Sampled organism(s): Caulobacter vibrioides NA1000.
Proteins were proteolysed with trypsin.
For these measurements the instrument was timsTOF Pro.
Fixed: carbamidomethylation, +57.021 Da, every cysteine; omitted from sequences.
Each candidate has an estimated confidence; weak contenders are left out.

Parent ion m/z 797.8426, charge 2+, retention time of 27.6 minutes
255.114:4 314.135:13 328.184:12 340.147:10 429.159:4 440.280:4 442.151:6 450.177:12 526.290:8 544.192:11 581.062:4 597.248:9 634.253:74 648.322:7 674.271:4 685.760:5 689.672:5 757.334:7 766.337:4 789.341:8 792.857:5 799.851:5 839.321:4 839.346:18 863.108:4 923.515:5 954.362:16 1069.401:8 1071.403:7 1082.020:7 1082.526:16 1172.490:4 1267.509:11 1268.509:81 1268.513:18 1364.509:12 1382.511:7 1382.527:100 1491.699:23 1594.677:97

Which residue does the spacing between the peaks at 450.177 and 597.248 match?
The residue matching the gap of 147.071 is phenylalanine (F), residue mass 147.068.

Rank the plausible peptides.
LVDPTDDGGQFCDR - 0.99

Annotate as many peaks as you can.
| m/z | ion |
|---|---|
| 450.177 | y3 |
| 597.248 | y4 |
| 839.346 | y7 |
| 954.362 | y8 |
| 1069.401 | y9 |
| 1267.509 | y11 |
| 634.253 | y11^2+ |
| 1382.527 | y12 |
| 328.184 | b3 |
| 526.290 | b5 |
| 1364.509 | y12-18 |
| 789.341 | prec-17^2+ |
| 1594.677 | prec |
| 314.135 | int(DPT) |
| 429.159 | int(DPTD) |

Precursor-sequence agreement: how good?
Theoretical m/z 797.8437; mass error -1.4 ppm.

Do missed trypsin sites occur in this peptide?
Missed sites: 0.

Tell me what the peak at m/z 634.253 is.
The ion y11^2+ accounts for m/z 634.253: the last 11 residues (PTDDGGQFCDR), charge 2+.

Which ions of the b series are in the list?
b3 and b5.